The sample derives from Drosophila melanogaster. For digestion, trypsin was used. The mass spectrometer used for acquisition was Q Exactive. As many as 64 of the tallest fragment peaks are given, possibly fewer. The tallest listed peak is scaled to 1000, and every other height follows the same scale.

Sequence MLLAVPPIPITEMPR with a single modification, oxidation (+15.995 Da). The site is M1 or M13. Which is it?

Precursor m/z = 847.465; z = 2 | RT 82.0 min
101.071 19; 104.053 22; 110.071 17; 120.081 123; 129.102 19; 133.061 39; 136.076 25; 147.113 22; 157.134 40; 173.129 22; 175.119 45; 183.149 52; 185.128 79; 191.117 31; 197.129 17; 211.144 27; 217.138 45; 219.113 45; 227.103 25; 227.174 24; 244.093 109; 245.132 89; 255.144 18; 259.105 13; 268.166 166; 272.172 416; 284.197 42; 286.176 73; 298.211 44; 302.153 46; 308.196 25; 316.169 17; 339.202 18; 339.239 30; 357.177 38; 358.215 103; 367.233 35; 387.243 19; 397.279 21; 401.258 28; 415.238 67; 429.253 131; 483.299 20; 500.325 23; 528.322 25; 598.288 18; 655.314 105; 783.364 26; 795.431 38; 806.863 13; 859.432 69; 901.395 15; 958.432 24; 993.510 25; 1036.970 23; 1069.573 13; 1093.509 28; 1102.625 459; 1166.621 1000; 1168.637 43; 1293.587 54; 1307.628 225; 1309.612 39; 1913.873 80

The modification lies on M13, hence MLLAVPPIPITEM[+15.9949]PR. M13 accounts for b3 at 358.215, b4 at 429.253 and y10 at 1166.621, which M1 cannot do.

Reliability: probable, 90%
Peak annotations: 1166.621 [y10], 1102.625 [y10-64], 272.172 [y2], 268.166 [internal AVP], 429.253 [b4], 358.215 [b3], 245.132 [b2], 185.128 [internal LA], 859.432 [y7], 183.149 [internal PI-28], 175.119 [y1], 217.138 [a2], 298.211 [internal LLA], 284.197 [internal LAV], 157.134 [internal LA-28], 795.431 [y7-64], 401.258 [a4], 211.144 [internal PI], 528.322 [b5], 308.196 [internal PPI], 227.174 [internal LL], 500.325 [a5], 104.053 [Imm-M], 397.279 [internal LLAV], 255.144 [y2-17], 197.129 [internal VP], 1069.573 [y9]